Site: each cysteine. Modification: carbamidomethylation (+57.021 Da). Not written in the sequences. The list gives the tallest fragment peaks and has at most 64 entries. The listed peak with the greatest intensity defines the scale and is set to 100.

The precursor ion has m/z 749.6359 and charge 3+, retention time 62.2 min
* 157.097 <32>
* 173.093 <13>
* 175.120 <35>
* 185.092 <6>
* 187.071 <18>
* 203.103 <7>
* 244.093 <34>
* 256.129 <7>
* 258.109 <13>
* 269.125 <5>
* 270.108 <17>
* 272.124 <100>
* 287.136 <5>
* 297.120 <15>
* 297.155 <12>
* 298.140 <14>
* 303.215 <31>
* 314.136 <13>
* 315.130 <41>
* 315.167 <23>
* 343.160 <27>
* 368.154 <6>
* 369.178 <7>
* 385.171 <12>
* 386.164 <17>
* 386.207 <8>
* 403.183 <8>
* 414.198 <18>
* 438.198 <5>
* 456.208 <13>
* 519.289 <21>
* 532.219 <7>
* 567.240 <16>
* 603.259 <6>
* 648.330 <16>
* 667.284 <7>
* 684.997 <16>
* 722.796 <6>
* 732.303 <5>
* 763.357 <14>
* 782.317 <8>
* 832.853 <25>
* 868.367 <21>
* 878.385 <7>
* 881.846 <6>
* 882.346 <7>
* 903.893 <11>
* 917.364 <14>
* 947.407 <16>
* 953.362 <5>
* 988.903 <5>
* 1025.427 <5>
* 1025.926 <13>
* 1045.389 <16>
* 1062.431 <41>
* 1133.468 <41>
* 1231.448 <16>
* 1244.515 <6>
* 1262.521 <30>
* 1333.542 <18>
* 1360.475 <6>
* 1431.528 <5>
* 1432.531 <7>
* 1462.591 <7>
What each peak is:
  175.12 y1 +R
  303.22 y2 +K
  519.29 y4 +SE
  648.33 y5 +E
  763.36 y6 +D
  878.39 y7 +D
  1045.39 y8 +S[Phospho]
  1231.45 y10 +AD
  1360.48 y11 +E
  1431.53 y12 +A
  881.85 y15²⁺ +TTE
  917.36 y16²⁺ +A
  157.10 b2 +VG
  272.12 b3 +D
  343.16 b4 +A
  414.20 b5 +A
  947.41 y8-H3PO4
  1062.43 y9-H3PO4
  1133.47 y10-H3PO4
  567.24 y10-H3PO4²⁺
  1262.52 y11-H3PO4
  1333.54 y12-H3PO4
  667.28 y12-H3PO4²⁺
  1462.59 y13-H3PO4
  782.32 y14-H3PO4²⁺
  832.85 y15-H3PO4²⁺
  868.37 y16-H3PO4²⁺
  903.89 y17-H3PO4²⁺
  1025.43 y20-H3PO4²⁺
  315.17 a4
  173.09 int(AT)
  185.09 int(TT-H2O)
  187.07 int(DA)
  203.10 int(TT)
  244.09 int(GDA)
  258.11 int(DAA)
  315.13 int(GDAA)
  403.18 int(ATTE)
  882.35 y15²⁺ iso1
  1432.53 y12 iso1
Candidates, best first:
  VGDAAATTEAEADS[Phospho]DDESEKR	99%
Elemental formula: C84H136N25O45P; Calculated monoisotopic mass: 2245.8860 Da; Precursor mass error: -0.0 ppm; Matched intensity: 78%; Residues the ladder does not order: V1-G2, T7-E9, A12-D13, S18-E19

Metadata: Taxon: Caenorhabditis elegans. Sample details: material: whole animals, neuronal proteins labelled by TurboID; genotype: pkc-1(nj3) loss of function; pan-neuronal TurboID; time: young adult; extract: streptavidin-enriched proteins, phosphopeptides. The proteins underwent trypsin digestion. Fragmentation by HCD; spectra measured on Q Exactive HF.